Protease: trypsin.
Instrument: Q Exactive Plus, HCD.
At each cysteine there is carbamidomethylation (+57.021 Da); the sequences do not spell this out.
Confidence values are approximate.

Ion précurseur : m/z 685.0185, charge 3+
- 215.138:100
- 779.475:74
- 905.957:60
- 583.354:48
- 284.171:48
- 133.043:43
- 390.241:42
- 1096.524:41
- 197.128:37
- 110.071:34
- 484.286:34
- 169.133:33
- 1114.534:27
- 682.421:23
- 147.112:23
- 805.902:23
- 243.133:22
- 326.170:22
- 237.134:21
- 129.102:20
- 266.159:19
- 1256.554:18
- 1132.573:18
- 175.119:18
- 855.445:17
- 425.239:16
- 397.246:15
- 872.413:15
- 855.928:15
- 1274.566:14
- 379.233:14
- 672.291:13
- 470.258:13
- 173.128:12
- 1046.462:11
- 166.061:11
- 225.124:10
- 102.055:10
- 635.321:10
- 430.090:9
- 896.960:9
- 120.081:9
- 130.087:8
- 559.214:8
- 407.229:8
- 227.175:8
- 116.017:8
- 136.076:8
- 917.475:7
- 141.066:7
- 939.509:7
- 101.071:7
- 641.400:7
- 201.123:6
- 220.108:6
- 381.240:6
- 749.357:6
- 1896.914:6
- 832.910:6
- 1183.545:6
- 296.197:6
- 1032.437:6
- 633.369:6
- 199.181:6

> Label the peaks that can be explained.
215.138 (a2), 779.475 (y7), 905.957 (y16^2+), 583.354 (y5), 284.171 (y2), 133.043 (Imm-C(cam)), 390.241 (y7^2+), 1096.524 (b10-H2O), 197.128 (int(PV)), 110.071 (Imm-H), 484.286 (y4), 169.133 (int(PV-CO)), 1114.534 (b10), 682.421 (y6), 147.112 (y1), 805.902 (y14^2+), 243.133 (b2), 326.170 (b3-H2O), 129.102 (y1-H2O), 266.159 (y2-H2O), 1256.554 (b11-H2O), 425.239 (b4-H2O), 1274.566 (b11), 470.258 (y8^2+), 173.128 (int(TV-CO)), 225.124 (b2-H2O), 102.055 (a1), 896.960 (y16-H2O^2+), 130.087 (y1-NH3), 939.509 (y8), 201.123 (int(TV)), 381.240 (y7-H2O^2+), 749.357 (y13^2+), 296.197 (int(PVV)), 633.369 (int(PVVSIH))

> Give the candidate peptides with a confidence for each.
#1 ELTVLRDDGDCPVVSIHK	0.99

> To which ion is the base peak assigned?
m/z 215.138, ion a2, the first 2 residues (EL), charge 1+, minus CO.

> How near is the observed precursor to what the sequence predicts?
Against the calculated m/z of 685.0176, the error is +1.3 ppm.

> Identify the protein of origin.
Tubby C-terminal domain-containing protein (AXG93_2752s1160, A0A176VUY3), residues 55 to 72 (other genes whose proteins hold it: 2).